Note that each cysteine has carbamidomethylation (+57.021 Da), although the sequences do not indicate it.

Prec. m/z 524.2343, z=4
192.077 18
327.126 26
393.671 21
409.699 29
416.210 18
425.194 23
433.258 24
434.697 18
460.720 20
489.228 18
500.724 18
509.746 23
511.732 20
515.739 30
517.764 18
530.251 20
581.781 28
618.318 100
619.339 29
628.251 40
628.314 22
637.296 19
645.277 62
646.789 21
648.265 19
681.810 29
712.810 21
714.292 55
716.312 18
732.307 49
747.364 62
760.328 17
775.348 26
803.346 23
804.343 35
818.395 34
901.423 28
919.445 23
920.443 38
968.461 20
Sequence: RMQNDSAENETAEGEEKR - 0.99
Modifications: none; Precursor error: +0.1 ppm; Bond coverage: 10 of 17; Protein: Caldesmon 1 (Cald1, E9QA15); Taxon: Mus musculus; Order not fixed by the main ion series: R1-Q3, N9-E10, G14-R18
Fragment ions: 393.671 (b7-NH3++), 409.699 (y7++), 416.210 (b3), 515.739 (y9-H2O++), 530.251 (b4), 581.781 (y10++), 618.318 (y5), 628.251 (b5-NH3), 637.296 (y11-H2O++), 645.277 (b5), 681.810 (y12++), 714.292 (b6-H2O), 716.312 (y13-H2O++), 732.307 (b6), 747.364 (y6), 775.348 (a7), 803.346 (b7), 818.395 (y7), 901.423 (y8-H2O), 919.445 (y8)

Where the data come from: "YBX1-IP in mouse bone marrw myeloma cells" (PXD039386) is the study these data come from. The origin of the sample is Mus musculus. The sample: material: bone marrow myeloma cells; treatment: immunoprecipitation with anti-YBX1 antibody; extract: YBX1 immunoprecipitate, in-gel trypsin digest. Proteolysis was carried out with trypsin. Fragment spectra were generated by CID and measured on Q Exactive HF.